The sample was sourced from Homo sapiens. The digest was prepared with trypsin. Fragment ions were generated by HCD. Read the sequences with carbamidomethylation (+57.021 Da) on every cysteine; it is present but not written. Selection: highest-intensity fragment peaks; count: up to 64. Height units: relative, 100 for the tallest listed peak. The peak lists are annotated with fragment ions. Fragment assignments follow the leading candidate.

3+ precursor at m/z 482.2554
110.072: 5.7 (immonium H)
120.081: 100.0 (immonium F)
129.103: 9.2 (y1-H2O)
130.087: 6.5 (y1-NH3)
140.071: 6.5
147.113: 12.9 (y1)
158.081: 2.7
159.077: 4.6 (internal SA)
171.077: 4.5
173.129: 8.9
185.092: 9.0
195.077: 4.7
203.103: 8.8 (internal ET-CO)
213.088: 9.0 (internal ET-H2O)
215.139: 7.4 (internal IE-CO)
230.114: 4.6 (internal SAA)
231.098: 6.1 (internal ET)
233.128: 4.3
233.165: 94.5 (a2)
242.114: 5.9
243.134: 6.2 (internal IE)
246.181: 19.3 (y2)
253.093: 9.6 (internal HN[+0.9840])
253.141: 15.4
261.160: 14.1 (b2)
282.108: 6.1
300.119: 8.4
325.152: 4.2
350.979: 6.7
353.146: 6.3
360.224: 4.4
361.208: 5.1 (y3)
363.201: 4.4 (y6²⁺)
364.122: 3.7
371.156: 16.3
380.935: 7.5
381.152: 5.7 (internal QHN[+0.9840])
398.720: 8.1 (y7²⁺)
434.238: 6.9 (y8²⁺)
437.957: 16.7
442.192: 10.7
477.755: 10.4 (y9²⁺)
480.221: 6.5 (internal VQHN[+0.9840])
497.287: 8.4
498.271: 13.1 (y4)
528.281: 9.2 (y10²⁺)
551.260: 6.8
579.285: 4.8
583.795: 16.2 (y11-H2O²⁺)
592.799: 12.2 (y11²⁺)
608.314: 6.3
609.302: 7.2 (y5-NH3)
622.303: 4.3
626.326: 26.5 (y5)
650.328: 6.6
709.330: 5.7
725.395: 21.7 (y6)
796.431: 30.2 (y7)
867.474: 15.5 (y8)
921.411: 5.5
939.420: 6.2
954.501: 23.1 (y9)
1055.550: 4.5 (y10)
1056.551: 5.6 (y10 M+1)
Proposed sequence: FIETSAAVQHN[+0.9840]VK
Estimated probability: 0.95
Close rivals: FIETSAAVQ[+0.9840]HNVK (0.05)
The fragments leave the site open.
Elemental formula: C64H101N17O21
Error: +5.9 ppm
Bonds covered: 11 of 12
Source protein: GTP-binding protein GEM (GEM, P55040)
Position in protein: 217-229
Neutral mass: 1443.744 Da